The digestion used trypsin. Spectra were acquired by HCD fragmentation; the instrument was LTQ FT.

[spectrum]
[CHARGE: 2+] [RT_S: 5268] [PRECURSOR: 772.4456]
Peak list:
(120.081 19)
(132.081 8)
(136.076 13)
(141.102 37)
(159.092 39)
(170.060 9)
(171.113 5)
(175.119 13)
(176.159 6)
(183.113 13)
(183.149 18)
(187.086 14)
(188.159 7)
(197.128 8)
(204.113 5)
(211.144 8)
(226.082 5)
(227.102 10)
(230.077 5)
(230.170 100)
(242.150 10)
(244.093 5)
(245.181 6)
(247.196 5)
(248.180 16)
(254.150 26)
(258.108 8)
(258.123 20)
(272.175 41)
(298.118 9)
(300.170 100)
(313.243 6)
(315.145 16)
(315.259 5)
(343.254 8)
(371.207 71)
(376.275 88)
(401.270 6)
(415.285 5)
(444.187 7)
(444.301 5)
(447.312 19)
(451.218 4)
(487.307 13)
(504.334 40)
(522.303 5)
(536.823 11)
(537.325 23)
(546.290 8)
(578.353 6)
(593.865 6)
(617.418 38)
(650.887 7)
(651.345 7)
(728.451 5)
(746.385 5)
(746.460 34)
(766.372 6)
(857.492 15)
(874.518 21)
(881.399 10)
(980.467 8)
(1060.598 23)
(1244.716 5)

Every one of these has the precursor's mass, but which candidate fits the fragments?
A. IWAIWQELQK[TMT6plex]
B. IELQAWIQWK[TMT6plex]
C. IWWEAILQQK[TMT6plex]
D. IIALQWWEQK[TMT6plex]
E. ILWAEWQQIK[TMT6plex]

Answer: A

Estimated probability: 0.99
Matched peaks: imm(W) at 159.09; tag ion at 230.17; int(LQ) at 242.15; int(QE) at 258.11; int(WA) at 258.12; a2 at 272.18; b2 at 300.17; int(WQ) at 315.15; b3 at 371.21; y1 at 376.28; int(WQE) at 444.19; y2-NH3 at 487.31; y2 at 504.33; y3 at 617.42; y4-H2O at 728.45; y4 at 746.46; y5-NH3 at 857.49; y5 at 874.52; y6 at 1060.60; y8 at 1244.72